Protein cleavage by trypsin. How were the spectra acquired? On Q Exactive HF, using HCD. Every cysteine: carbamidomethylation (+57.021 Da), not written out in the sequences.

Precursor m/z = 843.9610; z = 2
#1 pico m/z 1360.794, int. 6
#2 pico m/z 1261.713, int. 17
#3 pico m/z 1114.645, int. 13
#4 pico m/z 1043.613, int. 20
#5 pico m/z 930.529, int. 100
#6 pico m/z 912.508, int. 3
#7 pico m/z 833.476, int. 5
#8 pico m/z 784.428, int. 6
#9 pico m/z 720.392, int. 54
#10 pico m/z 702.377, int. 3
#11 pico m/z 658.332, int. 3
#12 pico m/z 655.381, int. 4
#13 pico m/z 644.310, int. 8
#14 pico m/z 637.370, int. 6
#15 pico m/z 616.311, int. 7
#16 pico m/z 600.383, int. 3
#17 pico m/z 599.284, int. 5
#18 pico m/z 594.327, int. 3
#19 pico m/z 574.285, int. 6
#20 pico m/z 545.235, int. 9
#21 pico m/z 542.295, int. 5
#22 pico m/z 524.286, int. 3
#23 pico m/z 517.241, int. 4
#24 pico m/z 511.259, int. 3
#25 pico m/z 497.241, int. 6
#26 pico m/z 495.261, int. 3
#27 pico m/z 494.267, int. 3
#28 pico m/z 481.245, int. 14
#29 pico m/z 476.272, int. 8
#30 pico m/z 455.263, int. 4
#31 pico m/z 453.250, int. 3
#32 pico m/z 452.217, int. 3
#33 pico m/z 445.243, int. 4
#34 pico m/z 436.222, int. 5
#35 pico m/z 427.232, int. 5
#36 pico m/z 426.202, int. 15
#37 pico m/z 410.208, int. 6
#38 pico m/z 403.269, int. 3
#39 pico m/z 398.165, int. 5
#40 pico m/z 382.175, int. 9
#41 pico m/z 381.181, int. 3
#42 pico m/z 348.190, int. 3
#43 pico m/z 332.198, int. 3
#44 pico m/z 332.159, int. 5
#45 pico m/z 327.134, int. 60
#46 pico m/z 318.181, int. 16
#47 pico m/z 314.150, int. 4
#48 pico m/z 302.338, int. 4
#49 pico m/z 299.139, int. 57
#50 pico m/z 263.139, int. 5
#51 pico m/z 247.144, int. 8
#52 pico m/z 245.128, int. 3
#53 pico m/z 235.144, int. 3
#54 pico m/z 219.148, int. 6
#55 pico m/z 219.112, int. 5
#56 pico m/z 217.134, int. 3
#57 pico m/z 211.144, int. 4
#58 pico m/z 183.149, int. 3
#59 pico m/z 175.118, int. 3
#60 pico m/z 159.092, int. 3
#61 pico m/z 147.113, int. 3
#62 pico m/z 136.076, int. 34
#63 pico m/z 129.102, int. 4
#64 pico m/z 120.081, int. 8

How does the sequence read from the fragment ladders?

From precursor m/z 843.9610 and charge 2+, the neutral mass comes to 1685.907 Da.

For the y series, read from the C-terminus and start from water plus a proton (19.018):
y1 147.113: +128.095 = K
y ion 476.272: +329.159 = unidentified residues
y ion 720.392: +244.120 = a mass that would fit F + P, or L/I + M
y ion 833.476: +113.084 = L/I
y ion 930.529: +97.053 = P
y ion 1043.613: +113.084 = L/I
y ion 1114.645: +71.032 = A
y ion 1261.713: +147.068 = F
y ion 1360.794: +99.081 = V
Last y ion to whole peptide (MH+): 326.12 = a mass that would fit Y + Y

Here is the b series, read from the N-terminus and starting from a proton (1.007):
b2 327.134: +326.127 = a mass that would fit Y + Y
b3 426.202: +99.068 = V
b5 644.310: +218.108 = a mass that would fit A + F

The steps fix [gap 326.127]VFALPL[gap 244.120][gap 329.159]K, where a mass stands for residues that they leave open. L = Leu or Ile.

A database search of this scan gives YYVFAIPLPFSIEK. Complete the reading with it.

326.127: YY, 326.127 by calculation
244.120: PF, 244.121 by calculation
329.159: SIE, 329.159 by calculation
The whole peptide comes to 1685.907 Da, against 1685.907 measured.

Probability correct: 99%
Annotated peaks: [(930.529, "y8"), (327.134, "b2"), (299.139, "a2"), (720.392, "y6"), (136.076, "immonium Y"), (1043.613, "y9"), (1261.713, "y11"), (318.181, "int VFA"), (426.202, "b3"), (481.245, "int YVFA"), (1114.645, "y10"), (120.081, "immonium F"), (644.310, "b5"), (247.144, "int VF"), (476.272, "y4"), (616.311, "a5"), (574.285, "int PFSIE"), (219.148, "int VF-28"), (1360.794, "y12"), (410.208, "int YVF"), (332.159, "int PFS"), (219.112, "int FA"), (263.139, "int YV"), (542.295, "int PLPFS"), (833.476, "y7"), (455.263, "int PLPF"), (211.144, "int IP"), (314.150, "int PFS-18"), (655.381, "int PLPFSI"), (445.243, "int LPFS"), (129.102, "y1-18"), (235.144, "int YV-28"), (245.128, "int PF"), (332.198, "int FAI"), (702.377, "y6-18"), (217.134, "int PF-28"), (348.190, "int FSI"), (183.149, "int IP-28"), (147.113, "y1")]